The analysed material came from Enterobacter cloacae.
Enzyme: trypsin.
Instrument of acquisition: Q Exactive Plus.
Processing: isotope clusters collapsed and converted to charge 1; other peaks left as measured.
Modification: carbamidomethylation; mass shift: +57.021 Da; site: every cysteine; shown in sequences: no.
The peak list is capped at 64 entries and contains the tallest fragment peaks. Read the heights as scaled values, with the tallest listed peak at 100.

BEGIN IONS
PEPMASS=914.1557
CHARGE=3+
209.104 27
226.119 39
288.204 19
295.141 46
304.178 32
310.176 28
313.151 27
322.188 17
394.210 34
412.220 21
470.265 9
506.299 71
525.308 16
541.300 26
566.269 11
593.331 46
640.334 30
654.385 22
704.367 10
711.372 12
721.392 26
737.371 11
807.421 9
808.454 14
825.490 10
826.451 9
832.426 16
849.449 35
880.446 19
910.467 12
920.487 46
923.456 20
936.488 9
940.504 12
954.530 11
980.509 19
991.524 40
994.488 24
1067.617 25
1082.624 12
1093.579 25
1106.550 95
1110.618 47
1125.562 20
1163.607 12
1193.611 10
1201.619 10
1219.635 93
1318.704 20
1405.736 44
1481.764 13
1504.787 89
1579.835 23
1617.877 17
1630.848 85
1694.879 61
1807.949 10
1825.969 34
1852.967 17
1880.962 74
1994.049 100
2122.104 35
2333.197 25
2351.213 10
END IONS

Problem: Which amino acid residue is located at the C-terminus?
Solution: K (lysine).

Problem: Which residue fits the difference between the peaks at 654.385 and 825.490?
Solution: Here the gap is 171.105, a match for lysine (K) with carbamylation with its residue mass of 171.101.

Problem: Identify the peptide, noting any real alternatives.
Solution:
* VIEQALK(+43.01)DGIPQSVIDAAQQSPVYK: 90%

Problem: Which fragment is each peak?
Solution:
PQ internal 226.12
PQS-H2O internal 295.14
y2 310.18
PQS internal 313.15
PQSV internal 412.22
b4 470.27
y4 506.30
PQSVI internal 525.31
b5 541.30
y5 593.33
PQSVID internal 640.33
b6 654.39
y6-NH3 704.37
y6 721.39
y15-NH3^2 807.42
b7-NH3 808.45
b7 825.49
y7-NH3 832.43
y7 849.45
y8 920.49
b8 940.50
b9-NH3 980.51
y9 991.52
a10 1082.62
y10 1106.55
b10 1110.62
y11-H2O 1201.62
y11 1219.64
y12 1318.70
y13 1405.74
b15-NH3 1617.88
y15 1630.85